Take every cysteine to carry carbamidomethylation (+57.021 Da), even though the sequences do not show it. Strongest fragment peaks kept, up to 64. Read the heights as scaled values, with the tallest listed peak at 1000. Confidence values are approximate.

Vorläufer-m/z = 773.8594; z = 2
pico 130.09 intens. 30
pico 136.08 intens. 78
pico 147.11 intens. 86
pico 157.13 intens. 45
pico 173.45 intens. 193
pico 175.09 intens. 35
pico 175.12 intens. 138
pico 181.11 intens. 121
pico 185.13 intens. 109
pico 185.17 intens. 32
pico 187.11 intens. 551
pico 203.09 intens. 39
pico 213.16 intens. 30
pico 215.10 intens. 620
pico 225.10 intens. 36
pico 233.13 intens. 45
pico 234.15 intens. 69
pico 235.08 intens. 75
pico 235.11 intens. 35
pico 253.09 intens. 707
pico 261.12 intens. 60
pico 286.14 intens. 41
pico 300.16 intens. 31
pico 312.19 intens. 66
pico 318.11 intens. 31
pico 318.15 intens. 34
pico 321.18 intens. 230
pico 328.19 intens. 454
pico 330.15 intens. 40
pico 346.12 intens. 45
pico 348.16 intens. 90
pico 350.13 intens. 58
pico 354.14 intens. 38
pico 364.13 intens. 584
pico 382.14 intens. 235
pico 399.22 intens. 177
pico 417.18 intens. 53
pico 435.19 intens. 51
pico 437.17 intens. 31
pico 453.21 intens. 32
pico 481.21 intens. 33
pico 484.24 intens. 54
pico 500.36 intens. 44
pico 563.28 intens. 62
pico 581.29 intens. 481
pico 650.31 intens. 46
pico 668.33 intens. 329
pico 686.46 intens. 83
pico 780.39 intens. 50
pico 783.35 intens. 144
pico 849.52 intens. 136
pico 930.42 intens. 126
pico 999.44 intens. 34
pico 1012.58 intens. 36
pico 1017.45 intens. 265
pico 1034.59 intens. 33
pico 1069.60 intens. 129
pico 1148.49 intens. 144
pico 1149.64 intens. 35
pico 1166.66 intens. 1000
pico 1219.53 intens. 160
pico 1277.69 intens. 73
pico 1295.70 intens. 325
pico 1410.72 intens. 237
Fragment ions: y1 +K = 147.11; y2 +S = 234.15; y3 +S = 321.18; y4 +Y = 484.24; y5 +P = 581.29; y6 +S = 668.33; y7 +D = 783.35; y8 +F = 930.42; y9 +S = 1017.45; y10 +M = 1148.49; y11 +A = 1219.53; b2 +DV = 215.10; b3 +I = 328.19; b4 +A = 399.22; y1-NH3 = 130.09; y5-H2O = 563.28; y6-H2O = 650.31; y9-H2O = 999.44; a2 = 187.11; internal IA-CO = 157.13; internal AM-CO = 175.09; internal IA = 185.13; internal VI-CO = 185.17; internal AM = 203.09; internal VI = 213.16; internal PY-CO = 233.13; internal SF = 235.11; internal PY = 261.12; internal SPY-H2O = 330.15; internal SPY = 348.16; internal SFD = 350.13; internal SPYS = 435.19; internal SFDS = 437.17; immonium Y = 136.08
Putative peptide: DVIAMSFDSPYSSK
ID confidence: very high
PTMs: none
Elemental formula: C68H103N15O24S
Calculated monoisotopic mass: 1545.7021 Da
Explained intensity: 51%
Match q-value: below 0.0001
Observed mass: 1545.704 Da
Order not shown by the fragments: D1-V2
Looks chimeric with: HDEPGYYSVLLVR (2+, m/z 774.40): y1 = 175.12; b2 = 253.09; b3 = 382.14; y4 = 500.36; y6 = 686.46; y7 = 849.52; y8 = 1012.58; y9 = 1069.60; y10 = 1166.66; y11 = 1295.70; y12 = 1410.72

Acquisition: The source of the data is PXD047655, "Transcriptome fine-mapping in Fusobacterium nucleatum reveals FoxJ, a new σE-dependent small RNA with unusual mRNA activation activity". Source organism: Fusobacterium nucleatum subsp. nucleatum ATCC 23726. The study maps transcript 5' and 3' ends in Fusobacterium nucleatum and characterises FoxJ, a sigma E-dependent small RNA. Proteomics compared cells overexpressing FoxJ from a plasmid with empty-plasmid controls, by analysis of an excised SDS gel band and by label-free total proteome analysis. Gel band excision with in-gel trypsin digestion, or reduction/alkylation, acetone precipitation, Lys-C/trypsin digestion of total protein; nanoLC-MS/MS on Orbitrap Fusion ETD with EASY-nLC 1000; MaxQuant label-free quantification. Digestion: trypsin. Instrument = Orbitrap Fusion; fragmentation = HCD.